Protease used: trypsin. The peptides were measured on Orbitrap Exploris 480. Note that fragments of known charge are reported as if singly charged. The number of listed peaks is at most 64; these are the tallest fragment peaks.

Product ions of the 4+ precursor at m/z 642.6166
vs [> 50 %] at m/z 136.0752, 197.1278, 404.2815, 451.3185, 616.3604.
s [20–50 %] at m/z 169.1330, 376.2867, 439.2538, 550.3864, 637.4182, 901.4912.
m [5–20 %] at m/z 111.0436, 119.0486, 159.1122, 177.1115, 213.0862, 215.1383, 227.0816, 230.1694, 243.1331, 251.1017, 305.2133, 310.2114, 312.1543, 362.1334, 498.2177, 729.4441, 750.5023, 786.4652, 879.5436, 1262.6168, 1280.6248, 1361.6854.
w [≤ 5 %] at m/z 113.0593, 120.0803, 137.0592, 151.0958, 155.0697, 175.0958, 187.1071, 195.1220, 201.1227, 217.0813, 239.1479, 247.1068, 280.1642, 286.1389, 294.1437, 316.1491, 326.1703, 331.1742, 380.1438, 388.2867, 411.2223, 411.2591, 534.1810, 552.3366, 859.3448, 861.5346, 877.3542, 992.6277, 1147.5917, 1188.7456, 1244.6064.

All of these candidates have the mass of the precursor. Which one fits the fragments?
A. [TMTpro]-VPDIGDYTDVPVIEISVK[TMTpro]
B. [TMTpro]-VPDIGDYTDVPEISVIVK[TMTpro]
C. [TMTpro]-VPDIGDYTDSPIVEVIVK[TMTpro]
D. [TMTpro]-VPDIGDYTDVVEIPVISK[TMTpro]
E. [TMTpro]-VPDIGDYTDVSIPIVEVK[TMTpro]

Option A: [TMTpro]-VPDIGDYTDVPVIEISVK[TMTpro]. Ion types: b and y; matched: 13 for A, 9 for B, 8 for C, 9 for D and 9 for E.

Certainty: high, 99%
Assignments:
mz,ion
451.3185,y1
550.3864,y2
637.4182,y3
750.5023,y4
879.5436,y5
992.6277,y6
1188.7456,y8
404.2815,b1
616.3604,b3
729.4441,b4
786.4652,b5
901.4912,b6
1280.6248,b9
310.2114,y3-18(2+)
861.5346,y5-18
1147.5917,b8-18
1262.6168,b9-18
1361.6854,b10-18
376.2867,a1
159.1122,internal SV-28
169.1330,internal VP-28
187.1071,internal SV
197.1278,internal VP
201.1227,internal IS
213.0862,internal PD
215.1383,internal IE-28
217.0813,internal TD
243.1331,internal IE
286.1389,internal DIG
312.1543,internal DVP
316.1491,internal TDV
326.1703,internal PDI
362.1334,internal DYT-18
380.1438,internal DYT
411.2223,internal DVPV
439.2538,internal PVIE
498.2177,internal PDIGD
552.3366,internal PVIEI
136.0752,imm. Y
305.2133,whole tag